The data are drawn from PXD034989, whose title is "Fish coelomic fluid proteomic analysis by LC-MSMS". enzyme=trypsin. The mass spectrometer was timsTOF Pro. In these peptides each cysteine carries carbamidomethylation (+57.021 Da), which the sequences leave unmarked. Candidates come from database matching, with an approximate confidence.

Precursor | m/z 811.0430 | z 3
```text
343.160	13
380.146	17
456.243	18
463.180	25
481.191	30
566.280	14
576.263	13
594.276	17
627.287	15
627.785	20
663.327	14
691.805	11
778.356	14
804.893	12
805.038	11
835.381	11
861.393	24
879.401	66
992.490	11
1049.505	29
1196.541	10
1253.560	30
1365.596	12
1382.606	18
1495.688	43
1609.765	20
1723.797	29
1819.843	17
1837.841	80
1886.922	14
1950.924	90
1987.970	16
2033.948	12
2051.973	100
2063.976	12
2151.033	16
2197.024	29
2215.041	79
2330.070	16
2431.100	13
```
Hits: {"TDYTLNDILEGM(ox)GITDMFTHK": "99%"}
Formula: C105H163N25O37S2
Explained intensity: 96%
Source protein: Thyroxine-binding globulin (LOC109063184, A0A8C1XCG6)
Precursor neutral mass: 2430.107 Da
Residues whose order the peaks leave open: M17-K21
Identified fragments: [(343.160, "internal LND"), (380.146, "b3"), (456.243, "internal LNDI"), (463.180, "b4-H2O"), (481.191, "b4"), (566.280, "a5"), (576.263, "b5-H2O"), (594.276, "b5"), (627.287, "y11 2+"), (627.785, "y11 2+ isotope"), (663.327, "y5"), (691.805, "y12 2+"), (778.356, "y6"), (804.893, "y14 2+"), (805.038, "p-H2O 3+"), (861.393, "y7-H2O"), (879.401, "y7"), (992.490, "y8"), (1049.505, "b9"), (1196.541, "y10"), (1253.560, "y11"), (1365.596, "b12-NH3"), (1382.606, "b12"), (1495.688, "y13"), (1723.797, "y15"), (1819.843, "y16-H2O"), (1837.841, "y16"), (1886.922, "y17-CH4SO"), (1950.924, "y17"), (1987.970, "y18-CH4SO"), (2033.948, "y18-H2O"), (2051.973, "y18"), (2151.033, "y19-CH4SO"), (2197.024, "y19-H2O"), (2215.041, "y19"), (2330.070, "y20"), (2431.100, "p")]